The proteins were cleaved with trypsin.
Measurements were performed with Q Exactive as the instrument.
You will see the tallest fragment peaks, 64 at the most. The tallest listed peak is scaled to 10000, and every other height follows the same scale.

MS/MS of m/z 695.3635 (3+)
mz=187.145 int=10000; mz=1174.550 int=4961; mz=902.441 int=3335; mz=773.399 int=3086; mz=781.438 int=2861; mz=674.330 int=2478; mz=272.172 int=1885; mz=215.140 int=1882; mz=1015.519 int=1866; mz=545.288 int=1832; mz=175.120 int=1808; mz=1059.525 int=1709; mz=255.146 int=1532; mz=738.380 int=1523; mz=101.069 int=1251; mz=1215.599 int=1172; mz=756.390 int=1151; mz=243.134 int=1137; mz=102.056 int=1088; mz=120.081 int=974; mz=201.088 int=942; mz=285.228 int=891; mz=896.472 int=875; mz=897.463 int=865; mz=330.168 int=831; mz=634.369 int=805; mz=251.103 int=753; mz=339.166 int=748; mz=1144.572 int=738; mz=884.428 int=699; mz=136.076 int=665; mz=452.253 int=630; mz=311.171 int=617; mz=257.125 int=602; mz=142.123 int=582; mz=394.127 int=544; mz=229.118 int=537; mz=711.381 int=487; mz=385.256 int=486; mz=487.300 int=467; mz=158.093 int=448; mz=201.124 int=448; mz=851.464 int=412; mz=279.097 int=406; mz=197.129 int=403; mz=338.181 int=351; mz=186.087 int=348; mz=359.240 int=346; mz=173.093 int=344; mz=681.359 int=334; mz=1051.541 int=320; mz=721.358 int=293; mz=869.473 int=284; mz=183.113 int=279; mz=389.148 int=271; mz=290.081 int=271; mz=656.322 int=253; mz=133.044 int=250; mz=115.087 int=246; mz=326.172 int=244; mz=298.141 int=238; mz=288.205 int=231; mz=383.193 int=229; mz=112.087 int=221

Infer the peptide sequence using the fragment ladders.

The precursor is at m/z 695.3635, its charge is 3+, and its neutral mass is 2083.069 Da.

y series | from C-terminus | start H2O + H+ (19.018):
y1 175.120: +156.102 = R
y2 272.172: +97.052 = P
y3 385.256: +113.084 = L/I
y4 545.288: +160.032 = C(+57.02)
y5 674.330: +129.042 = E
y6 773.399: +99.069 = V
y7 902.441: +129.042 = E
y8 1015.519: +113.078 = L/I
y9 1144.572: +129.053 = E
y10 1215.599: +71.027 = A
From the last y ion to the intact peptide (MH+): 868.48 = residues left unassigned

b ions in order from the N-terminus, measured from a proton (1.007):
b2 186.087: +185.080 = a gap that could be A + N, or G + Q
b3 257.125: +71.038 = A
b? 756.390: +499.265 = residues left unassigned
b? 869.473: +113.083 = L/I

From these steps alone: <185.080>A<499.265>LAELEVEC(+57.02)LPR. Leu and Ile weigh the same, so both are written L.

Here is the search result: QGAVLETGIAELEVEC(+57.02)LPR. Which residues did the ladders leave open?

185.080 = QG (calculated 185.080)
499.265 = VLETG (calculated 499.264)
Calculated mass 2083.062 Da; observed 2083.069 Da.

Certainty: high
Explained peaks:
  101.069 a1+
  102.056 E immonium
  112.087 R-NH3 immonium
  133.044 C(cam) immonium
  158.093 a2+
  173.093 int. AE-CO
  175.120 y1+
  186.087 b2+
  201.088 int. AE
  201.124 int. EV-CO
  215.140 int. LE-CO
  229.118 int. EV
  243.134 int. LE
  255.146 y2-NH3+
  257.125 b3+
  272.172 y2+
  290.081 int. EC(+57.02)
  338.181 b4-H2O+
  339.166 b4-NH3+
  385.256 y3+
  389.148 int. VEC(+57.02)
  452.253 b5-NH3+
  545.288 y4+
  656.322 y5-H2O+
  674.330 y5+
  681.359 b7-H2O+
  738.380 b8-H2O+
  756.390 b8+
  773.399 y6+
  851.464 b9-H2O+
  869.473 b9+
  884.428 y7-H2O+
  902.441 y7+
  1015.519 y8+
  1051.541 b11-H2O+
  1144.572 y9+
  1215.599 y10+